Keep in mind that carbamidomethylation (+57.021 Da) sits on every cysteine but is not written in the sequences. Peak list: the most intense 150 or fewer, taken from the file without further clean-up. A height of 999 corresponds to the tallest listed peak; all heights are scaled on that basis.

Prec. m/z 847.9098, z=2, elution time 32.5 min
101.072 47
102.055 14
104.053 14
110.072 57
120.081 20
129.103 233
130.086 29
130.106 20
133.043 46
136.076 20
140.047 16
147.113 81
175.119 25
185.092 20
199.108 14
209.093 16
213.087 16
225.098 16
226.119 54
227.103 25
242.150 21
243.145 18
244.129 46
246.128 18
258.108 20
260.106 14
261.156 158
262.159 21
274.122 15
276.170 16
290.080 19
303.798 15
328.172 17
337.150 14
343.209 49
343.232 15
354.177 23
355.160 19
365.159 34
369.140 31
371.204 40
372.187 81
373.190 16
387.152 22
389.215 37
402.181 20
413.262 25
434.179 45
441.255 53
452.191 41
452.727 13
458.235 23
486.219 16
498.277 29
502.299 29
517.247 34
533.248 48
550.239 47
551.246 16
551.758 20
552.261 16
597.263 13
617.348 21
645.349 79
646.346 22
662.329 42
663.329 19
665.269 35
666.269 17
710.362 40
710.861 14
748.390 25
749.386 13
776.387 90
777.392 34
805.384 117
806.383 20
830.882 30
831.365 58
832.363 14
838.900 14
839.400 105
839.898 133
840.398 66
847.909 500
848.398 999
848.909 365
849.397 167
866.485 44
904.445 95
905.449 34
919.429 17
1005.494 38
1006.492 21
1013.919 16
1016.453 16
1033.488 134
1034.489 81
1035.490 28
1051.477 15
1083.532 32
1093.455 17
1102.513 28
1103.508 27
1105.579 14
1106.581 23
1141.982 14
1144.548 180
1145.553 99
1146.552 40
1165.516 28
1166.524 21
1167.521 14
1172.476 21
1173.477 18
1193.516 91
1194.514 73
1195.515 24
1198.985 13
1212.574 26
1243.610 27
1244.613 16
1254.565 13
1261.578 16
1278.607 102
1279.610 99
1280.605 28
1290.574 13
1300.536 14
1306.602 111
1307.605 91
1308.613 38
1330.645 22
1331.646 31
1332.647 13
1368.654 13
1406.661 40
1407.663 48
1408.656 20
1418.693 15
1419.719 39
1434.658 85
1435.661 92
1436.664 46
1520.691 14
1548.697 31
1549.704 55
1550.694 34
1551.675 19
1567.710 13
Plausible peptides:
#1 RGNIGFMQECLQNK (0.99)
Mods: only the fixed ones
Elemental formula: C70H115N23O22S2
Monoisotopic mass: 1693.8028 Da
Precursor error: +1.3 ppm
Matched intensity: 51%
Protein match: Osteoclast-stimulating factor 1 (LOC116295876, A0A6P8I444)
Residues: 88-101
Observed mass: 1693.805 Da
Order taken from the database: R1-N3
Fragment matches:
847.909	parent++
129.103	y1-H2O+
261.156	y2+
1033.488	b9+
839.898	parent-NH3++ iso1
1306.602	b11+
839.400	parent-NH3++
1278.607	a11+
1279.610	a11+ iso1
904.445	b8+
1435.661	b12+ iso1
1193.516	b10+
1307.605	b11+ iso1
776.387	b7+
1434.658	b12+
147.113	y1+
372.187	y3-NH3+
1034.489	b9+ iso1
645.349	b6+
1194.514	b10+ iso1
840.398	parent-NH3++ iso2
1549.704	b13+ iso1
441.255	b4+
1407.663	a12+ iso1
101.072	Imm-Q
1436.664	b12+ iso2
133.043	Imm-C(cam)
244.129	y2-NH3+
662.329	y5+
1406.661	a12+
371.204	y3-H2O+
1308.613	b11+ iso2
1005.494	a9+
389.215	y3+
905.449	b8+ iso1
777.392	b7+ iso1
517.247	b9++
1548.697	b13+
130.086	y1-NH3+
498.277	b5+
502.299	y4+
1165.516	a10+
1035.490	b9+ iso2
1280.605	a11+ iso2
748.390	a7+
413.262	a4+
1195.515	b10+ iso2
1166.524	a10+ iso1
617.348	a6+
1006.492	a9+ iso1
262.159	y2+ iso1
1408.656	a12+ iso2
130.106	y1-H2O+ iso1
402.181	int(CLQ)
120.081	Imm-F
663.329	y5+ iso1
243.145	y2-H2O+
919.429	y7+
328.172	b3+
373.190	y3-NH3+ iso1
1016.453	b9-NH3+
838.900	parent-H2O++
104.053	Imm-M
1167.521	a10+ iso2
102.055	Imm-E
1520.691	y13-H2O+
597.263	b10++
1254.565	y10+
452.727	b8++

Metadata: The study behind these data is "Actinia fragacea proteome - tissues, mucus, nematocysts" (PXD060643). The sample material stems from Actinia fragacea. Recorded for this sample: extract: SDT buffer protein extract, trypsin digest. Digested with trypsin. Fragmentation by HCD; spectra measured on Q Exactive HF.